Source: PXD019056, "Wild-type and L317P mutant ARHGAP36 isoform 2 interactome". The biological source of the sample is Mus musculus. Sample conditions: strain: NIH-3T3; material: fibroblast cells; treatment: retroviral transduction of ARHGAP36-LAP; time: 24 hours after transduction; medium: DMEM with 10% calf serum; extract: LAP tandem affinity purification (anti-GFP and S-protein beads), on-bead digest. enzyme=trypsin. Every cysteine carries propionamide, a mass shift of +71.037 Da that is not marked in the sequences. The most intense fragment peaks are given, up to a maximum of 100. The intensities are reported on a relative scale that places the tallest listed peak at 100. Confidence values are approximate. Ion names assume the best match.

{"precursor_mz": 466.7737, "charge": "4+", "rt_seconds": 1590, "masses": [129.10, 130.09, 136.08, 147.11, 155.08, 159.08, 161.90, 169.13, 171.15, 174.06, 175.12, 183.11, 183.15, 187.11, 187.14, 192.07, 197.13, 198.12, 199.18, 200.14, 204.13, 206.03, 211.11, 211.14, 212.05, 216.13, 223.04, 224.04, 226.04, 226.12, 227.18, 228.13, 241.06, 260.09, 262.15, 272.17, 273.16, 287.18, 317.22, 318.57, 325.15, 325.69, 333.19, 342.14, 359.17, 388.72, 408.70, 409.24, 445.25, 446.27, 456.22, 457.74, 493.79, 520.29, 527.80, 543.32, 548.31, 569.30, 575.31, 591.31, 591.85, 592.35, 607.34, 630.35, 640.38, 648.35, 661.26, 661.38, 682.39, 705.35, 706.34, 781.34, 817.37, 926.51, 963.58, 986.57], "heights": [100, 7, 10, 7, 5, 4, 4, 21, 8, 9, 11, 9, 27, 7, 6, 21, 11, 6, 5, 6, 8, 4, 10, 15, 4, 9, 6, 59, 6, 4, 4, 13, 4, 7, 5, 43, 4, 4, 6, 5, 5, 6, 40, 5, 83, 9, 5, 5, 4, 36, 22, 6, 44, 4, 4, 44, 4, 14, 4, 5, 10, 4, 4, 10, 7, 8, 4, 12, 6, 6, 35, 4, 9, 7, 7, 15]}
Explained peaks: y_1 = 175.12, y_2 = 262.15, y_3 = 333.19, y_4 = 446.27, y_5 = 543.32, y_5²⁺ = 272.17, y_6 = 630.35, y_10 = 926.51, y_11²⁺ = 527.80, y_12²⁺ = 591.85, b_3 = 359.17, b_4 = 456.22, b_5 = 569.30, b_6 = 682.39, b_13²⁺ = 661.38, b_3-NH3 = 342.14, internal PGA = 226.12
Proposed sequence: RSDPLLKKPGAASPLASR (0.99)
PTMs: none | Monoisotopic mass: 1863.0690 Da | Error: -1.8 ppm | Matched intensity: 36% | Protein match: Protocadherin gamma-C3 (Pcdhgc3, Q91XX1) | Position in protein: 768-785 | Order taken from the database: R1-D3, P9-A12